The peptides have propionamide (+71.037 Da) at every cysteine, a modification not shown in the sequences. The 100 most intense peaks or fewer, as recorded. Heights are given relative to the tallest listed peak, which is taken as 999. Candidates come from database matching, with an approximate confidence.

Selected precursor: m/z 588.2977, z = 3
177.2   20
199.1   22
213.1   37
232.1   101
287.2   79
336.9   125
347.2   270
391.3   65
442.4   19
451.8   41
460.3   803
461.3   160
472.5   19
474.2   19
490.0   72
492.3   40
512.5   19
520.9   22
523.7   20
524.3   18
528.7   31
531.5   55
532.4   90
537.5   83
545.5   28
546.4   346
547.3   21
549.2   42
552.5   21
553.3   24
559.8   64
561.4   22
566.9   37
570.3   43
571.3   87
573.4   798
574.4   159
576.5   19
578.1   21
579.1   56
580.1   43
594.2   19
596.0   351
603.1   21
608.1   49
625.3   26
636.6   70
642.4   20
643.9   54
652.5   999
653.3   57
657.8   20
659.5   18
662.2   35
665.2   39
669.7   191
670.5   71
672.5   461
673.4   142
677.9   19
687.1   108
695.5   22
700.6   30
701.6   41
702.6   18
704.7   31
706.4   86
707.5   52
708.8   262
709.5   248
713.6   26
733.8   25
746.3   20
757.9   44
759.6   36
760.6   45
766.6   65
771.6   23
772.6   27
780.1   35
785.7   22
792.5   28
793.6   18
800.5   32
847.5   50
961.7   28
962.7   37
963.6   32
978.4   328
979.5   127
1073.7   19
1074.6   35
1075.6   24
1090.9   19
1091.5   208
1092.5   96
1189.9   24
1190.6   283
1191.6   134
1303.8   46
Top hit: GFGETGPSNMLVLIDGR
Probability: 0.99
Elemental formula: C76H123N21O25S; Theoretical neutral mass: 1761.8720 Da; Share of listed intensity explained: 70%; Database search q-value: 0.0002; Observed mass: 1761.871 Da; Order not fixed by the main ion series: G1-F2, G3-E4, P7-N9, G16-R17
Fragment assignments: 232.1 (y2) | 287.2 (y5^2) | 336.9 (y6^2) | 347.2 (y3) | 391.3 (b4) | 460.3 (y4) | 461.3 (y4+i) | 492.3 (b5) | 537.5 (b11-H2O^2) | 546.4 (b11^2) | 549.2 (b6) | 573.4 (y5) | 574.4 (y5+i) | 596.0 (b12^2) | 652.5 (b13^2) | 672.5 (y6) | 673.4 (y6+i) | 687.1 (y13^2) | 708.8 (b14^2) | 780.1 (y15^2) | 847.5 (b9) | 978.4 (b10) | 979.5 (b10+i) | 1091.5 (b11) | 1092.5 (b11+i) | 1190.6 (b12) | 1191.6 (b12+i)

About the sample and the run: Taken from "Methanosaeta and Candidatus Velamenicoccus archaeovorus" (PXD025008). Sample details: run type: fraction series; organism: Methanosaeta and Candidatus Velamenicoccus archaeovorus (enrichment culture); material: cells; medium: methanogenic medium with limonene as carbon source; extract: 10 000 S pellet (10kS cells); fraction: gel slice 04. Cleaved with trypsin. The spectra come from LTQ Orbitrap Velos, and fragmentation was by CID. Expect fragment mass errors of up to 0.5 m/z.